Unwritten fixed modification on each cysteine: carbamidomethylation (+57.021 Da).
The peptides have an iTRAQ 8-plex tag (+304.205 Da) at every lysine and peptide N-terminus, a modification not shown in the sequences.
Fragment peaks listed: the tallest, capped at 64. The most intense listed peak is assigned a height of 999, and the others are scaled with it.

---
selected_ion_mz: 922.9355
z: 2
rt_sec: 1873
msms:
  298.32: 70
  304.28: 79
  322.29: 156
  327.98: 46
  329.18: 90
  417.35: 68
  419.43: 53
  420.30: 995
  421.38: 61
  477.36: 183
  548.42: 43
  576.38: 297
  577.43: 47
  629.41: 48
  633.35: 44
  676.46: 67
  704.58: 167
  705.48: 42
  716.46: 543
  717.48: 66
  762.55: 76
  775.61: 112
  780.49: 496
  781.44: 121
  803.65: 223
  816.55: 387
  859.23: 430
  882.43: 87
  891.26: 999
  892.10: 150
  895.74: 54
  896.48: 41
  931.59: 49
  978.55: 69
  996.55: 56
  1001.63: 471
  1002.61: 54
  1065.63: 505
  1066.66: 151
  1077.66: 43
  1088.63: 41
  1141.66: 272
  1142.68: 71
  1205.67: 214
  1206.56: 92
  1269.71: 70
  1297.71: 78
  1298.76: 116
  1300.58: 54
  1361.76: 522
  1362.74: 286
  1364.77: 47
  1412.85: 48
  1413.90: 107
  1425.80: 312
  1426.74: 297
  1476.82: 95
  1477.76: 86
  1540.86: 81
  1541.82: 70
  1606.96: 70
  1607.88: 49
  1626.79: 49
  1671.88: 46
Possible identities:
1. DGVGAVM(ox)DSM(ox)ELER, firm, 99%
Modified residues: oxidation on M7 and oxidation on M10
Monoisotopic mass: 1843.8599 Da
Precursor mass error: -1.9 ppm
Backbone bonds with an ion: 9 of 13
Measured neutral mass: 1843.856 Da
Order taken from the database: M7-D8, S9-E11, E13-R14
Matched peaks: 304.28 = y2, 417.35 = y3, 420.30 = b1, 421.38 = b1 isotope, 477.36 = b2, 548.42 = a3, 576.38 = b3, 577.43 = b3 isotope, 633.35 = b4, 704.58 = b5, 705.48 = b5 isotope, 762.55 = y6-18, 775.61 = a6, 780.49 = y6, 781.44 = y6 isotope, 803.65 = b6, 1065.63 = b8, 1066.66 = b8 isotope, 1141.66 = y9, 1142.68 = y9 isotope, 1269.71 = y11, 1425.80 = y13, 1426.74 = y13 isotope

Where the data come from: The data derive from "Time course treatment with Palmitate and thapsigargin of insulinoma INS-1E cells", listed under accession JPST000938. The sample is from Rattus rattus. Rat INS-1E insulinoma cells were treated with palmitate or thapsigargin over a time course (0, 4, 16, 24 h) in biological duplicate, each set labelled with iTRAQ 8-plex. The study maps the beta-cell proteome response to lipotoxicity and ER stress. Proteolytic enzyme: trypsin. Note that the data were acquired on LTQ Orbitrap Velos with CID fragmentation. Fragment masses are of low resolution, good to about 0.5 m/z.